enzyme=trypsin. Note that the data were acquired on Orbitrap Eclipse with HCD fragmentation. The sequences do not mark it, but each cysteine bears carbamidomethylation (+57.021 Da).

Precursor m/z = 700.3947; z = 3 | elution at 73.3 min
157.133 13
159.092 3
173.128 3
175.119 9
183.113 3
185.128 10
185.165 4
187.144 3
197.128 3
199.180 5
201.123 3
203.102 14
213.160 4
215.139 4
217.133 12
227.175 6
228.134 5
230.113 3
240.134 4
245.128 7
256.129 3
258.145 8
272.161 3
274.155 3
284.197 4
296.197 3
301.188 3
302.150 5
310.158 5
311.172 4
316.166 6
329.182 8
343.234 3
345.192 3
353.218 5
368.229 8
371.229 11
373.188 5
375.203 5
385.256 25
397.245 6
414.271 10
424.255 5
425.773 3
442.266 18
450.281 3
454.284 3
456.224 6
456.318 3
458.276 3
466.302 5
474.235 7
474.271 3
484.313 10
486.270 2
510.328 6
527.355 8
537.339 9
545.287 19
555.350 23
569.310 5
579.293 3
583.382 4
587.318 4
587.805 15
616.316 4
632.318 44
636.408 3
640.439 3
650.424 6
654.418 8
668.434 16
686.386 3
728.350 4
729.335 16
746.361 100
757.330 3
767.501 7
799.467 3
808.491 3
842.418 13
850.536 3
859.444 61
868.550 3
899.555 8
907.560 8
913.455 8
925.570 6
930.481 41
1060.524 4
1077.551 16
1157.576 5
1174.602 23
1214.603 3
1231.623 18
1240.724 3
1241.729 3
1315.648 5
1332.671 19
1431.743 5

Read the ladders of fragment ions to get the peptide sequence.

At charge 3+, a precursor m/z of 700.3947 gives a neutral mass of 2098.162 Da.

y series, read from the C-terminus, starting from water plus a proton (19.018):
y1 175.119: +156.101 = R
y3 385.256: +210.137 = a gap, perhaps L/I + P
y4 545.287: +160.031 = C(+57.02)
y5 632.318: +87.031 = S
y6 746.361: +114.043 = N
y7 859.444: +113.083 = L/I
y8 930.481: +71.037 = A
y9 1077.551: +147.070 = F
y10 1174.602: +97.051 = P
y11 1231.623: +57.021 = G
y12 1332.671: +101.048 = T
y13 1431.743: +99.072 = V
Mass difference, last y ion to MH+: 667.43 = an open gap

Reading the b ions from the N-terminus, with a proton (1.007) as the start:
b2 185.128: +184.121 = a gap, perhaps A + L/I
b3 272.161: +87.033 = S
b4 329.182: +57.021 = G
b5 442.266: +113.084 = L/I
b6 555.350: +113.084 = L/I
b7 668.434: +113.084 = L/I
b8 767.501: +99.067 = V
b9 868.550: +101.049 = T
b10 925.570: +57.020 = G
b? 1240.724: +315.154 = an open gap

These steps get as far as {184.121}SGLLLVTGPFALNSC{210.137}R, leaving the gaps open. Read L as L or I.

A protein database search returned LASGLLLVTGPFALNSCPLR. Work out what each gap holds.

LA accounts for the 184.121 gap (calc. 184.121).
PL accounts for the 210.137 gap (calc. 210.137).
Total: 2098.161 Da calculated, 2098.162 Da from the precursor.

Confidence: confident, 99%
Peak assignments:
175.119,y1
385.256,y3
545.287,y4
632.318,y5
746.361,y6
859.444,y7
930.481,y8
1077.551,y9
1174.602,y10
587.805,y10 2+
1231.623,y11
616.316,y11 2+
1332.671,y12
1431.743,y13
185.128,b2
272.161,b3
329.182,b4
442.266,b5
555.350,b6
668.434,b7
767.501,b8
868.550,b9
925.570,b10
1240.724,b13
368.229,y3-NH3
728.350,y6-H2O
729.335,y6-NH3
842.418,y7-NH3
913.455,y8-NH3
1060.524,y9-NH3
1157.576,y10-NH3
579.293,y10-NH3 2+
1214.603,y11-NH3
1315.648,y12-NH3
311.172,b4-H2O
424.255,b5-H2O
537.339,b6-H2O
650.424,b7-H2O
850.536,b9-H2O
907.560,b10-H2O
157.133,a2
301.188,a4
414.271,a5
527.355,a6
640.439,a7
173.128,internal VT-CO
183.113,internal VT-H2O
185.165,internal LV-CO
199.180,internal LL-CO
201.123,internal VT
213.160,internal LV
217.133,internal PF-CO
227.175,internal LL
228.134,internal LN
240.134,internal SGL-H2O
245.128,internal PF
256.129,internal TGP
258.145,internal SGL
284.197,internal GLL
302.150,internal GPF
316.166,internal PFA
371.229,internal SGLL
373.188,internal GPFA
1241.729,b13 isotope